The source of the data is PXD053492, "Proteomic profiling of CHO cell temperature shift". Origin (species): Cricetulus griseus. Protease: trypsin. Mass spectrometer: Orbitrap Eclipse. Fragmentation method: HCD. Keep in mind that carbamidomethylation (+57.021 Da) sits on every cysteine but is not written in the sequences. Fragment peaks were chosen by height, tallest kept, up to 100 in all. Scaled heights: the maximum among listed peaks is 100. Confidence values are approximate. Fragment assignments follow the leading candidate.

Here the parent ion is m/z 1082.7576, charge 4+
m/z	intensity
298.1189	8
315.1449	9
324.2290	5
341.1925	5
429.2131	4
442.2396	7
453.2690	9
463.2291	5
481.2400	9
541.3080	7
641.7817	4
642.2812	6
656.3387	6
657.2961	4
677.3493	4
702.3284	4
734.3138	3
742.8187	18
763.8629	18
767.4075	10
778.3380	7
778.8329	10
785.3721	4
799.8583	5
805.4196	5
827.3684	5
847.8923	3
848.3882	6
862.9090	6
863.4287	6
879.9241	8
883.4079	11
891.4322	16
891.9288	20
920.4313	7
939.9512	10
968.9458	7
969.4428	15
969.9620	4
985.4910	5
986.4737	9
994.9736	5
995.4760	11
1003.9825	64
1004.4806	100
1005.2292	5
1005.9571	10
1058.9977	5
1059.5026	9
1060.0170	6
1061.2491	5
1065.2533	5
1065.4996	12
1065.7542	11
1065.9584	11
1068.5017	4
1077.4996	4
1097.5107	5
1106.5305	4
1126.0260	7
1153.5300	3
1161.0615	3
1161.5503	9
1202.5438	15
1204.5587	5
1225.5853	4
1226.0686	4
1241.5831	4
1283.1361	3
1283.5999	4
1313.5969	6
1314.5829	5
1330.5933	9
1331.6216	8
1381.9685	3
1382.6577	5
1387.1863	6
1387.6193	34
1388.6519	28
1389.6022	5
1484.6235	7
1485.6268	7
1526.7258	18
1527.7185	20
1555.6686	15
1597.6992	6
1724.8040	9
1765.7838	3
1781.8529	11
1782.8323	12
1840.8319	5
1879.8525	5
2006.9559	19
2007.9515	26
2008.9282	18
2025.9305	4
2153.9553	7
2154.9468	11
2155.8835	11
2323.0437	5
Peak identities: int. WQ (315.14) | int. PIL (324.23) | y3 (341.19) | b4 (429.21) | y4 (442.24) | int. PILE (453.27) | int. PQGPT (481.24) | y5 (541.31) | y6 (656.34) | y12-NH3++ (657.30) | b6 (702.33) | b13-NH3++ (734.31) | b13++ (742.82) | y14++ (763.86) | int. PILEWQ (767.41) | b14++ (778.34) | b14++ isotope (778.83) | y7 (785.37) | y16++ (862.91) | b16++ (883.41) | y17++ (891.43) | y17++ isotope (891.93) | b17++ (939.95) | y9 (985.49) | y19-H2O++ (994.97) | b18-H2O++ (995.48) | y19++ (1003.98) | b18++ (1004.48) | y20-H2O++ (1059.00) | y20-NH3++ (1059.50) | b19++ (1097.51) | y21++ (1161.06) | b20++ (1161.55) | y11 (1202.54) | y22++ (1225.59) | y12-NH3 (1313.60) | y12 (1330.59) | y25++ (1387.19) | b13 (1484.62) | b13 isotope (1485.63) | y14 (1526.73) | y14 isotope (1527.72) | b14 (1555.67) | y16 (1724.80) | b16 (1765.78) | y17 (1781.85) | y19 (2006.96) | b18 (2007.95)
Candidate: APPYCLAEAHQDMAPILEWQPQGPTPVQGCSLEDVTGHK
Confidence: firm
Monoisotopic mass: 4327.0136 Da
Mass error: -2.9 ppm
Intensity explained: 61%
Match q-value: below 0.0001
From protein: Endoglin (Eng, A0A8C2MBV1)
Measured neutral mass: 4327.001 Da